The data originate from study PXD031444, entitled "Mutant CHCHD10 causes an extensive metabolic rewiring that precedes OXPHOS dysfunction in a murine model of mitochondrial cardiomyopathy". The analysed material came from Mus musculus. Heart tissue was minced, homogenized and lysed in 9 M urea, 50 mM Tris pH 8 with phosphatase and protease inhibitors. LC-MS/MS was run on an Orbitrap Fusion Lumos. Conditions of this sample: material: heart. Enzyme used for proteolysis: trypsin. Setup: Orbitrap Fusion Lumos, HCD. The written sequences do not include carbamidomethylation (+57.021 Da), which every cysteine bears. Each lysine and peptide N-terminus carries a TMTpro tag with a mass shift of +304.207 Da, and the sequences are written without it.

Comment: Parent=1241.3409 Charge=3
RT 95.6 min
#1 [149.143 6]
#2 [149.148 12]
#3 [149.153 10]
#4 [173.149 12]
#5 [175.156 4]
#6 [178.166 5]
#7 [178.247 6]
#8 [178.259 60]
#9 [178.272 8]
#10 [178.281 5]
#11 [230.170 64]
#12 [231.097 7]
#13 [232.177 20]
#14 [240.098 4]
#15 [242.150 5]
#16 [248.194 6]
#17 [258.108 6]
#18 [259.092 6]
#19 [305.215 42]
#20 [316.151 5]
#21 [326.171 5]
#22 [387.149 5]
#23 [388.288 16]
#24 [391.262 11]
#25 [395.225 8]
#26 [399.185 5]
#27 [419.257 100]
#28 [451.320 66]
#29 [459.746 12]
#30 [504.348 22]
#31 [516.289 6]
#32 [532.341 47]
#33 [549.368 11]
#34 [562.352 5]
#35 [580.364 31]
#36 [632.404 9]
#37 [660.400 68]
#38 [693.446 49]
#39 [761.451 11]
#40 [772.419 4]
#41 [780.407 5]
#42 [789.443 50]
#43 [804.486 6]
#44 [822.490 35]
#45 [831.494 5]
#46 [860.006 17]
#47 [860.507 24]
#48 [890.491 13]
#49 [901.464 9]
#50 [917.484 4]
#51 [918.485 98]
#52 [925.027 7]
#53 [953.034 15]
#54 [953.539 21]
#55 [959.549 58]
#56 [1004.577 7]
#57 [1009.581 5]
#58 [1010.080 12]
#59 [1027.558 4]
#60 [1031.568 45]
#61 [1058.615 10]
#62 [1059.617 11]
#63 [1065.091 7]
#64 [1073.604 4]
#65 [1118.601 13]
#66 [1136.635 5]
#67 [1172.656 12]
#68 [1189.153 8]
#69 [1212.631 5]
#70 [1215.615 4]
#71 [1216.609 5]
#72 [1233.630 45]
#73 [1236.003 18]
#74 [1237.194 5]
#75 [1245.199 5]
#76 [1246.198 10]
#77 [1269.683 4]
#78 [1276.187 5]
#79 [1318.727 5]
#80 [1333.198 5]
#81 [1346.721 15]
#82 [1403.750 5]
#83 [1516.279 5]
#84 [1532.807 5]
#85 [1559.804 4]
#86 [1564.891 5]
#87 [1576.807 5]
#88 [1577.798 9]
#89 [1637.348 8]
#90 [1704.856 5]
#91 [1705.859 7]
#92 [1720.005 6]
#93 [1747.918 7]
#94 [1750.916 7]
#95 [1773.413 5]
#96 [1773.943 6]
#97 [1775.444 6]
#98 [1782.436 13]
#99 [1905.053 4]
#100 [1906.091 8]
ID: NLQEEISDLTEQLGEGGKNVHELEK
Conf.: 99%
Next best: none in contention
Modifications: only the fixed ones
Chemical formula: C142[13C]21H268N36[15N]6O55
Mass error: +0.5 ppm
Explained intensity: 70%
Backbone bonds with an ion: 21 of 24
Protein match: Myosin-6 (Myh6, Q02566)
Organism: Mus musculus
Fragment ions: {"TE internal": 231.10, "QE-18 internal": 240.10, "LQ internal": 242.15, "QE internal": 258.11, "EE internal": 259.09, "intact tag": 305.22, "ISD internal": 316.15, "QEE internal": 387.15, "a1": 391.26, "b1": 419.26, "y1": 451.32, "a2": 504.35, "b2": 532.34, "y2-18": 562.35, "y2": 580.36, "a3": 632.40, "b3": 660.40, "y3": 693.45, "a4": 761.45, "b4-17": 772.42, "b4": 789.44, "y4-18": 804.49, "y4": 822.49, "y9^2+": 831.49, "y10^2+": 860.01, "y10^2+ isotope": 860.51, "a5": 890.49, "b5-17": 901.46, "b5": 918.49, "y12^2+": 953.03, "y12^2+ isotope": 953.54, "y5": 959.55, "y13^2+": 1009.58, "y13^2+ isotope": 1010.08, "b6": 1031.57, "y6": 1058.62, "y6 isotope": 1059.62, "y14-17^2+": 1065.09, "y14^2+": 1073.60, "b7": 1118.60, "y7": 1172.66, "b8-18": 1215.62, "b8-17": 1216.61, "b8": 1233.63, "y17^2+": 1245.20, "b9": 1346.72, "b11": 1576.81, "b11 isotope": 1577.80, "b12": 1704.86, "b12 isotope": 1705.86, "y12": 1905.05}